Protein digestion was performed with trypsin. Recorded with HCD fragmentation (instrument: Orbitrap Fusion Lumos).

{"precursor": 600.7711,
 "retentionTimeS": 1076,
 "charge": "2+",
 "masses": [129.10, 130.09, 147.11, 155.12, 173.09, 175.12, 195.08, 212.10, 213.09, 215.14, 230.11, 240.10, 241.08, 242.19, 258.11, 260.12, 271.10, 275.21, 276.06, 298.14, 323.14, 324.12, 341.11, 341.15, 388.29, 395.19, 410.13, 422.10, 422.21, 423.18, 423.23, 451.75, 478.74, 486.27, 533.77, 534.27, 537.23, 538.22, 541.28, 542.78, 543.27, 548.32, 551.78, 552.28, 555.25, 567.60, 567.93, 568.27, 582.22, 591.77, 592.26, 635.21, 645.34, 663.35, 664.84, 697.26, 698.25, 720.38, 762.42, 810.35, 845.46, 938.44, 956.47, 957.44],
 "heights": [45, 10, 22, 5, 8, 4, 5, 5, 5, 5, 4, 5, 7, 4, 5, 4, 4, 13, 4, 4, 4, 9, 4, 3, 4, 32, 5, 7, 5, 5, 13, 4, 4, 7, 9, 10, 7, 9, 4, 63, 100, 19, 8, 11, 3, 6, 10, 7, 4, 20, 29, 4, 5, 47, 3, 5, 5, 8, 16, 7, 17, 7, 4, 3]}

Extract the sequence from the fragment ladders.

Charge 2+ and m/z 600.7711 put the neutral mass of the precursor at 1199.528 Da.

Reading from the C-terminal end, the y series starts at water plus a proton (19.018):
y1 147.11: +128.09 = K
y2 275.21: +128.10 = K
y3 388.29: +113.08 = L/I
y4 548.32: +160.03 = C(+57.02)
y5 663.35: +115.03 = D
y6 762.42: +99.07 = V
Delta (MH+ - last y): 438.11 = a stretch of undetermined residues

What the steps support is [gap 438.11]VDC[+57.0215]LKK; they leave the rest open. Each L may be isoleucine.

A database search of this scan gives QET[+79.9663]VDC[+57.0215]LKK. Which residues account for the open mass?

438.11: QET[+79.9663], 438.115 by calculation
Whole peptide: calculated 1199.526 Da, measured 1199.528.

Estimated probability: 0.99
Assigned peaks:
- y(1)-H2O, 129.10
- y(1)-NH3, 130.09
- y(1), 147.11
- a(2), 230.11
- b(2)-H2O, 240.10
- b(2)-NH3, 241.08
- b(2), 258.11
- y(2), 275.21
- b(3)-H3PO4, 341.15
- y(3), 388.29
- internal ET[+79.9663]V, 410.13
- b(3)-NH3, 422.10
- y(7)-H3PO4++, 423.23
- y(4), 548.32
- precursor-H3PO4++, 551.78
- precursor-H3PO4++ M+1, 552.28
- b(5)-H3PO4, 555.25
- precursor-H2O++, 591.77
- precursor-NH3++, 592.26
- b(5)-H2O, 635.21
- y(5)-H2O, 645.34
- y(5), 663.35
- y(6), 762.42
- y(7)-H3PO4, 845.46